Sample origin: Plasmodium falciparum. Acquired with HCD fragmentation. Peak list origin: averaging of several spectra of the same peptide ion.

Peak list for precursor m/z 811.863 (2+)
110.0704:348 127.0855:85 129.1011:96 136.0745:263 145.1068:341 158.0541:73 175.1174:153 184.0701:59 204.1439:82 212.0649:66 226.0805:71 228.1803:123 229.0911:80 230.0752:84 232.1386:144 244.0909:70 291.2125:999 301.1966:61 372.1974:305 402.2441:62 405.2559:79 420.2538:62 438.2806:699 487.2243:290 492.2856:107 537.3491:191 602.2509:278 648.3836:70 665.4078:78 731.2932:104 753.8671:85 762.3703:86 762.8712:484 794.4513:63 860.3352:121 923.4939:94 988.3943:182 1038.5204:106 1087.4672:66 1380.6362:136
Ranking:
- (itraq4)-SGT(ph)DDEEQVFK(itraq4), 95%
Formula: C60[13C]6H104N15[15N]2O28P
Intensity explained: 68%
Backbone bonds with an ion: 8 of 10
Peaks accounted for: y1 at 291.21 | y2 at 438.28 | y3 at 537.35 | y4 at 665.41 | y5 at 794.45 | y6 at 923.49 | y7 at 1038.52 | b1 at 232.14 | y4-NH3 at 648.38 | b3-H3PO4 at 372.20 | b4-H3PO4 at 487.22 | b5-H3PO4 at 602.25 | b6-H3PO4 at 731.29 | b7-H3PO4 at 860.34 | b8-H3PO4 at 988.39 | b9-H3PO4 at 1087.47 | a1 at 204.14 | p-H3PO4(2+) at 762.87 | whole tag at 145.11